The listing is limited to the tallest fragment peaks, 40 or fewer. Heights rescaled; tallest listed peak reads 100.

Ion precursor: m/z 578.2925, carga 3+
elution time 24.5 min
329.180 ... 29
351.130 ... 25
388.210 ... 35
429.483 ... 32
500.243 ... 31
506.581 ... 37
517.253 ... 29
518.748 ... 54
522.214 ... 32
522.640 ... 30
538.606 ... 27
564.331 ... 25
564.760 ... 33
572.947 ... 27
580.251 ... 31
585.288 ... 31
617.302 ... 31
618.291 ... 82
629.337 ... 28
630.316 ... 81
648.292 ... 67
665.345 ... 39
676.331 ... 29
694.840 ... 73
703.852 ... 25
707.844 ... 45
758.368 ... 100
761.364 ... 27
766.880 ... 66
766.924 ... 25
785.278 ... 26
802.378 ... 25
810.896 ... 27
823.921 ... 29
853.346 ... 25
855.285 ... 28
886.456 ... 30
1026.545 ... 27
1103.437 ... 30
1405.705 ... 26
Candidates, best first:
1) SLQQQIHHIMESPGK - 90%
PTMs: none
Chemical formula: C74H121N23O23S
Mass error: -9.8 ppm
Bond coverage: 7 of 14
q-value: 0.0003
Precursor neutral mass: 1731.856 Da
Order not fixed by the main ion series: S1-L2, I6-H8, S12-K15
Ions assigned:
329.180 ... 29 b3
351.130 ... 25 unknown
388.210 ... 35 y4
429.483 ... 32 unknown
500.243 ... 31 unknown
506.581 ... 37 unknown
517.253 ... 29 y5
518.748 ... 54 unknown
522.214 ... 32 unknown
522.640 ... 30 unknown
538.606 ... 27 unknown
564.331 ... 25 unknown
564.760 ... 33 unknown
572.947 ... 27 unknown
580.251 ... 31 unknown
585.288 ... 31 b5
617.302 ... 31 unknown
618.291 ... 82 unknown
629.337 ... 28 unknown
630.316 ... 81 unknown
648.292 ... 67 y6
665.345 ... 39 unknown
676.331 ... 29 unknown
694.840 ... 73 unknown
703.852 ... 25 unknown
707.844 ... 45 b12-H2O(2+)
758.368 ... 100 y13-NH3(2+)
761.364 ... 27 y7
766.880 ... 66 y13(2+)
766.924 ... 25 unknown
785.278 ... 26 unknown
802.378 ... 25 unknown
810.896 ... 27 unknown
823.921 ... 29 unknown
853.346 ... 25 unknown
855.285 ... 28 unknown
886.456 ... 30 unknown
1026.545 ... 27 unknown
1103.437 ... 30 unknown
1405.705 ... 26 unknown

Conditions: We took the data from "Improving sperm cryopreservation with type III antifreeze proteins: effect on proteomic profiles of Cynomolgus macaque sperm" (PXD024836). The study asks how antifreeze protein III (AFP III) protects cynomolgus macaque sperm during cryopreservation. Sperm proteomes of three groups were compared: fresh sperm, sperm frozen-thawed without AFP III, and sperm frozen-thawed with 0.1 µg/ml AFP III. Sample details: organism: Macaca fascicularis; material: sperm. The proteins had been digested by trypsin. The instrument used was timsTOF Pro.